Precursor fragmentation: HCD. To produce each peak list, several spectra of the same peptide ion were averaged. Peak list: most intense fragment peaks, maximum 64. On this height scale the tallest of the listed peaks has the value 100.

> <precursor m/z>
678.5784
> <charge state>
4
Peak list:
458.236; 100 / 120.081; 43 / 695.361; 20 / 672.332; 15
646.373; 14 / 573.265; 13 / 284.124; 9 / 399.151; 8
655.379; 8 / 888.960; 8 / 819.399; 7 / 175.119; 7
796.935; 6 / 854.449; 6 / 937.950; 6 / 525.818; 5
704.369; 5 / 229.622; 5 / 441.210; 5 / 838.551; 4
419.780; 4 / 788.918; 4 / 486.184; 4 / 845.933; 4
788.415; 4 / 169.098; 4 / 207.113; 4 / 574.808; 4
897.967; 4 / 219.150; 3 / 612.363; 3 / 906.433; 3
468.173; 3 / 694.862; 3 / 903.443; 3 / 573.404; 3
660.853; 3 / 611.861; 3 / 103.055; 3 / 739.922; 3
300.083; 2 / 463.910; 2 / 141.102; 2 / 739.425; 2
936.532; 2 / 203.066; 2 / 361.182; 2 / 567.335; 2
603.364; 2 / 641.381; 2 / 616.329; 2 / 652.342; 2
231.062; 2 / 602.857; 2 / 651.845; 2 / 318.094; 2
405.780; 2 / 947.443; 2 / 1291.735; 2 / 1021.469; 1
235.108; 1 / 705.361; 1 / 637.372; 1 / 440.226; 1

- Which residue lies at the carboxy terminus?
  R, arginine.

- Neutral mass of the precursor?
  Taking the proton mass 1.00728 off the m/z and then multiplying by 4 gives 2710.284 Da.

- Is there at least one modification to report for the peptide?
  Yes, as follows: an iTRAQ 4-plex tag on the N-terminus, an iTRAQ 4-plex tag on K2 and phosphorylation on S4.

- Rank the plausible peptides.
  #1 [iTRAQ4plex]-RK[iTRAQ4plex]PS[Phospho]VPDTASPADDSFVDPGER (prob. 99%)

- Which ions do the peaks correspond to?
  120.081  immonium F
141.102  internal PA-CO
169.098  internal PA
175.119  y1
203.066  internal DS
207.113  internal SF-CO
229.622  y4++
231.062  internal DD
235.108  internal SF
284.124  internal PAD
300.083  internal DDS-H2O
318.094  internal DDS
361.182  y3
399.151  internal PADD
419.780  b5-H3PO4++
440.226  y4-H2O
441.210  y4-NH3
458.236  y4
486.184  internal PADDS
525.818  b7-H3PO4++
573.265  y5
573.404  b2
574.808  b7++
611.861  b9-H3PO4++
612.363  b9-H3PO4++ iso1
616.329  b8-H2O++
651.845  b9-H2O++
652.342  b9-NH3++
655.379  b10-H3PO4++
660.853  b9++
672.332  y6
695.361  b10-H2O++
704.369  b10++
739.425  b12-H3PO4++
739.922  b12-H3PO4++ iso1
788.415  b12++
788.918  b12++ iso1
796.935  b13-H3PO4++
819.399  y7
838.551  b5-H3PO4
845.933  b13++
854.449  b14-H3PO4++
897.967  b15-H3PO4++
903.443  b14++
906.433  y8
936.532  b5
1021.469  y9

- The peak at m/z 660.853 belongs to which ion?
  What appears at m/z 660.853 is b9++, namely the first 9 residues (RKPSVPDTA), charge 2+.